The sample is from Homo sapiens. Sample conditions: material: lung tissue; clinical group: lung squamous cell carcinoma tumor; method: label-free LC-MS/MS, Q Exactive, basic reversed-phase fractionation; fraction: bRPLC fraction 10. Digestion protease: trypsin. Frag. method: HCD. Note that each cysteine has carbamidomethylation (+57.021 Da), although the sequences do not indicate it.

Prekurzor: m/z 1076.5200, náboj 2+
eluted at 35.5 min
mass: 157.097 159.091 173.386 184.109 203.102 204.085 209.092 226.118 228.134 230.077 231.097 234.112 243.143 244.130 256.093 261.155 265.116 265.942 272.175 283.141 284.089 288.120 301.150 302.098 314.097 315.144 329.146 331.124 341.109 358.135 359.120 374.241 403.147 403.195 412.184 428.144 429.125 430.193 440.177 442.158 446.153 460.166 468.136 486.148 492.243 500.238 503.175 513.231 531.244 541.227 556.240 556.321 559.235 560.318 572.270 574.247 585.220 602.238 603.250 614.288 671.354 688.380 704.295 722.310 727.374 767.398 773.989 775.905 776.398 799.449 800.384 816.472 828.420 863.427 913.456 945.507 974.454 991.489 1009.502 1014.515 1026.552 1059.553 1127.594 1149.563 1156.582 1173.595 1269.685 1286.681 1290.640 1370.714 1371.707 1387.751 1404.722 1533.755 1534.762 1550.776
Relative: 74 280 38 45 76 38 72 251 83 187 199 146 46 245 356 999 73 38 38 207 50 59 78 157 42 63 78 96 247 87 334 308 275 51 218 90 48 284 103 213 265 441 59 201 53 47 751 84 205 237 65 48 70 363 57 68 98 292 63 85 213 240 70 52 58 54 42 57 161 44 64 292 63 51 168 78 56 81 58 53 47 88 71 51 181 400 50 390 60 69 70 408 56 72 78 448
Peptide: (carb)-TEGDGVYTLNNEKQWINK
Match confidence: 99%
Mods: carbamylation on the N-terminus; Chemical formula: C93H142N26O33; Explained intensity: 60%; Bond coverage: 14 of 17; From protein: Haptoglobin (HP, P00738); Protein positions: 119-136; Organism: Homo sapiens; Neutral mass: 2151.025 Da
Explained peaks:
261.16: y2 +NK
374.24: y3 +I
560.32: y4 +W
688.38: y5 +Q
816.47: y6 +K
945.51: y7 +E
1059.55: y8 +N
1173.60: y9 +N
1286.68: y10 +L
1387.75: y11 +T
1550.78: y12 +Y
775.91: y12^2
331.12: b3 +(carb)-TEG
446.15: b4 +D
503.18: b5 +G
602.24: b6 +V
243.14: y2-H2O
244.13: y2-NH3
671.35: y5-NH3
799.45: y6-NH3
1156.58: y9-NH3
1370.71: y11-NH3
1533.76: y12-NH3
767.40: y12-NH3^2
256.09: b2-H2O
428.14: b4-H2O
574.25: a6
157.10: GV internal
228.13: LN internal
230.08: GDG internal
265.12: YT internal
284.09: EGD-H2O internal
302.10: EGD internal
315.14: QW internal
329.15: GDGV internal
358.14: NNE internal
359.12: EGDG internal
492.24: YTLN internal
556.32: KQWI internal
159.09: immonium W
1371.71: y11-NH3+i
1534.76: y12-NH3+i